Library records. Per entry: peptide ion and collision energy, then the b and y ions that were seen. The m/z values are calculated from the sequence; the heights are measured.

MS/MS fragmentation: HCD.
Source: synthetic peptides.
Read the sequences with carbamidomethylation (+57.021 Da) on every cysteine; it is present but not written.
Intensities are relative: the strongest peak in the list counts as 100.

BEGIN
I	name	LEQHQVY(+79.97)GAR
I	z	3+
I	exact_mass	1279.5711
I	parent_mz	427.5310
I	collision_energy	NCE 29
|m/z (Th)|Relative (%)|Annotation|
|:-:|:-:|:-:|
|175.1190|19|y1|
|243.1339|24|b2|
|246.1561|5|y2|
|303.1775|30|y3|
|318.6586|3|b5 2+|
|323.1414|3|y5 2+|
|371.1925|1|b3|
|387.1707|2|y6 2+|
|455.7002|100|y7 2+|
|508.2514|4|b4|
|519.7295|5|y8 2+|
|546.2072|89|y4|
|584.2508|36|y9 2+|
|636.3100|7|b5|
|645.2756|72|y5|
|735.3784|3|b6|
|773.3342|18|y6|
|910.3931|18|y7|
END

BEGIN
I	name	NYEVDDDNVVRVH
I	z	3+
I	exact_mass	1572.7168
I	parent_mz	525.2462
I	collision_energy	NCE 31
|m/z (Th)|Relative (%)|Annotation|
|:-:|:-:|:-:|
|156.0768|100|y1|
|255.1452|9|y2|
|278.1135|23|b2|
|305.1952|4|y5 2+|
|362.2166|7|y6 2+|
|407.1561|12|b3|
|411.2463|21|y3|
|419.7301|9|y7 2+|
|477.2436|14|y8 2+|
|510.3147|52|y4|
|534.7571|45|y9 2+|
|584.2913|62|y10 2+|
|609.3831|14|y5|
|648.8126|34|y11 2+|
|723.4260|11|y6|
|730.3442|11|y12 2+|
|838.4530|9|y7|
|953.4799|9|y8|
|1068.5068|18|y9|
END

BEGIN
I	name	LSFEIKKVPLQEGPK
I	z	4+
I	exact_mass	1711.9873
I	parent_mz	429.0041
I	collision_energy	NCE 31
|m/z (Th)|Relative (%)|Annotation|
|:-:|:-:|:-:|
|147.1128|14|y1|
|201.1234|15|b2|
|244.1656|14|y2|
|301.1870|39|y3|
|384.7162|78|y7 2+|
|412.9273|7|y11 3+|
|430.2296|23|y4|
|434.2504|2|y8 2+|
|455.9415|5|y12 3+|
|473.2920|1|b8 2+|
|477.2344|8|b4|
|498.2979|6|y9 2+|
|504.9643|34|y13 3+|
|521.8184|3|b9 2+|
|533.9750|100|y14 3+|
|558.2882|30|y5|
|562.3453|25|y10 2+|
|618.8873|18|y11 2+|
|671.3723|17|y6|
|683.4086|31|y12 2+|
|756.9429|3|y13 2+|
|768.4250|71|y7|
|867.4935|13|y8|
|995.5884|10|y9|
|1123.6833|1|y10|
END

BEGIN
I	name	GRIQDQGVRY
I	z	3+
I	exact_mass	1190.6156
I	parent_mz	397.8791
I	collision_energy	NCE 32
|m/z (Th)|Relative (%)|Annotation|
|:-:|:-:|:-:|
|182.0812|43|y1|
|214.1299|43|b2|
|228.1399|2|b4 2+|
|285.6534|3|b5 2+|
|327.2139|25|b3|
|338.1823|44|y2|
|437.2507|22|y3|
|455.2725|32|b4|
|494.2722|100|y4|
|570.2994|40|b5|
|622.3307|13|y5|
|737.3577|6|y6|
|755.3795|2|b7|
END

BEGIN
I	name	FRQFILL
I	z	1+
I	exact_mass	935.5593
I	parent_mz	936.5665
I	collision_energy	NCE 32
|m/z (Th)|Relative (%)|Annotation|
|:-:|:-:|:-:|
|245.1860|12|y2|
|304.1768|100|b2|
|432.2354|33|b3|
|579.3038|35|b4|
|692.3879|53|b5|
|789.4981|10|y6|
|805.4719|69|b6|
END

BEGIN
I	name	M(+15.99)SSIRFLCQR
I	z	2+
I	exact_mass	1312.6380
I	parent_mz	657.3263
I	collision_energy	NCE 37
|m/z (Th)|Relative (%)|Annotation|
|:-:|:-:|:-:|
|175.1190|83|y1|
|235.0747|17|b2|
|303.1775|15|y2|
|440.2345|6|y6 2+|
|463.2082|33|y3|
|496.7766|21|y7 2+|
|540.2925|44|y8 2+|
|576.2922|33|y4|
|583.8086|62|y9 2+|
|723.3607|100|y5|
END

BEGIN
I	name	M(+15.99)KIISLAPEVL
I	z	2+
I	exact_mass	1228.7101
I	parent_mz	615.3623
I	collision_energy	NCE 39
|m/z (Th)|Relative (%)|Annotation|
|:-:|:-:|:-:|
|132.1019|28|y1|
|231.1703|54|y2|
|276.1376|41|b2|
|295.1725|1|b5 2+|
|351.7146|3|b6 2+|
|360.2129|4|y3|
|387.2331|6|b7 2+|
|389.2217|59|b3|
|435.7595|3|b8 2+|
|457.2657|39|y4|
|502.3058|26|b4|
|528.3028|9|y5|
|589.3378|24|b5|
|702.4219|32|b6|
|728.4189|4|y7|
|773.4590|100|b7|
|870.5117|2|b8|
|999.5543|14|b9|
|1098.6228|1|b10|
END

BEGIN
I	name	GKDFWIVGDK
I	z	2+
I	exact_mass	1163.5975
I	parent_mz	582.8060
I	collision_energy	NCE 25
|m/z (Th)|Relative (%)|Annotation|
|:-:|:-:|:-:|
|147.1128|10|y1|
|186.1237|52|b2|
|262.1397|4|y2|
|301.1506|22|b3|
|319.1612|30|y3|
|418.2296|23|y4|
|448.2191|14|b4|
|531.3137|18|y5|
|554.2953|9|y9 2+|
|634.2984|8|b5|
|717.3930|31|y6|
|747.3824|11|b6|
|846.4509|14|b7|
|864.4614|34|y7|
|903.4723|2|b8|
|979.4883|100|y8|
|1018.4993|8|b9|
END

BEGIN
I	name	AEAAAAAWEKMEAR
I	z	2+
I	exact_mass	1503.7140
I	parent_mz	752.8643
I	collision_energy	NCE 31
|m/z (Th)|Relative (%)|Annotation|
|:-:|:-:|:-:|
|175.1190|14|y1|
|201.0870|57|b2|
|246.1561|40|y2|
|272.1241|85|b3|
|343.1612|51|b4|
|375.1987|11|y3|
|414.1983|46|b5|
|475.2317|9|y7 2+|
|485.2354|35|b6|
|506.2391|20|y4|
|510.7502|15|y8 2+|
|546.2687|29|y9 2+|
|556.2725|13|b7|
|581.7873|28|y10 2+|
|617.3058|33|y11 2+|
|634.3341|37|y5|
|652.8244|58|y12 2+|
|717.3457|13|y13 2+|
|742.3519|6|b8|
|763.3767|49|y6|
|871.3945|4|b9|
|949.4560|89|y7|
|1020.4931|100|y8|
|1091.5303|95|y9|
|1130.5299|4|b11|
|1162.5674|71|y10|
|1233.6045|22|y11|
|1259.5725|10|b12|
|1304.6416|20|y12|
END

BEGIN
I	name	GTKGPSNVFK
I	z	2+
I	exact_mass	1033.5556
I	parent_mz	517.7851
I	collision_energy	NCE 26
|m/z (Th)|Relative (%)|Annotation|
|:-:|:-:|:-:|
|147.1128|12|y1|
|159.0764|5|b2|
|287.1714|6|b3|
|294.1812|14|y2|
|344.1928|10|b4|
|371.1981|2|b8 2+|
|393.2496|2|y3|
|438.7505|59|y8 2+|
|489.2744|9|y9 2+|
|507.2926|1|y4|
|594.3246|1|y5|
|642.3206|4|b7|
|691.3774|30|y6|
|741.3890|12|b8|
|748.3988|100|y7|
|876.4938|13|y8|
|888.4574|10|b9|
END

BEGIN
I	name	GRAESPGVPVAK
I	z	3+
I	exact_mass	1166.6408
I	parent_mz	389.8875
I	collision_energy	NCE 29
|m/z (Th)|Relative (%)|Annotation|
|:-:|:-:|:-:|
|147.1128|13|y1|
|207.6392|40|y4 2+|
|218.1499|43|y2|
|251.1244|3|b5 2+|
|299.6508|5|b6 2+|
|317.2183|13|y3|
|328.1616|10|b7 2+|
|334.2105|14|y7 2+|
|377.6957|3|b8 2+|
|414.2096|7|b4|
|414.2711|88|y4|
|501.2416|33|b5|
|513.3395|3|y5|
|570.3610|12|y6|
|655.3158|100|b7|
|667.4138|7|y7|
|754.3842|11|b8|
END

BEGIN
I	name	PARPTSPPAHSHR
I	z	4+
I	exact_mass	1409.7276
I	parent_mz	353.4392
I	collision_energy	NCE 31
|m/z (Th)|Relative (%)|Annotation|
|:-:|:-:|:-:|
|156.5926|4|y2 2+|
|169.0972|5|b2|
|175.1190|49|y1|
|200.1086|6|y3 2+|
|262.1530|5|b5 2+|
|268.6380|44|y4 2+|
|304.1566|6|y5 2+|
|305.6690|46|b6 2+|
|312.1779|15|y2|
|325.1983|8|b3|
|338.1823|4|b10 3+|
|352.6830|27|y6 2+|
|354.1954|55|b7 2+|
|399.2099|100|y3|
|401.2094|41|y7 2+|
|402.7218|17|b8 2+|
|414.8865|7|y11 3+|
|438.2403|7|b9 2+|
|438.5656|53|y12 3+|
|444.7254|3|y8 2+|
|523.2987|7|b5|
|536.2688|40|y4|
|543.7756|4|y10 2+|
|607.3059|29|y5|
|610.3307|40|b6|
|704.3587|42|y6|
|801.4114|3|y7|
END

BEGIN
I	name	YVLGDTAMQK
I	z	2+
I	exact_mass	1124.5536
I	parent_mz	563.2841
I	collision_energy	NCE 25
|m/z (Th)|Relative (%)|Annotation|
|:-:|:-:|:-:|
|147.1128|4|y1|
|263.1390|50|b2|
|275.1714|3|y2|
|376.2231|5|b3|
|406.2119|2|y3|
|432.2182|11|y8 2+|
|477.2490|2|y4|
|481.7524|1|y9 2+|
|578.2966|6|y5|
|693.3236|6|y6|
|750.3451|40|y7|
|863.4291|100|y8|
|962.4976|5|y9|
END

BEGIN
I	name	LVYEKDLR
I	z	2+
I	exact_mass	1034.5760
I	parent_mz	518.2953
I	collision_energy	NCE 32
|m/z (Th)|Relative (%)|Annotation|
|:-:|:-:|:-:|
|175.1190|7|y1|
|213.1598|32|b2|
|266.1661|2|y4 2+|
|288.2030|100|y2|
|330.6874|2|y5 2+|
|376.2231|4|b3|
|403.2299|9|y3|
|412.2191|70|y6 2+|
|461.7533|25|y7 2+|
|505.2657|2|b4|
|531.3250|25|y4|
|660.3675|30|y5|
|748.3876|12|b6|
|823.4308|98|y6|
|922.4993|8|y7|
END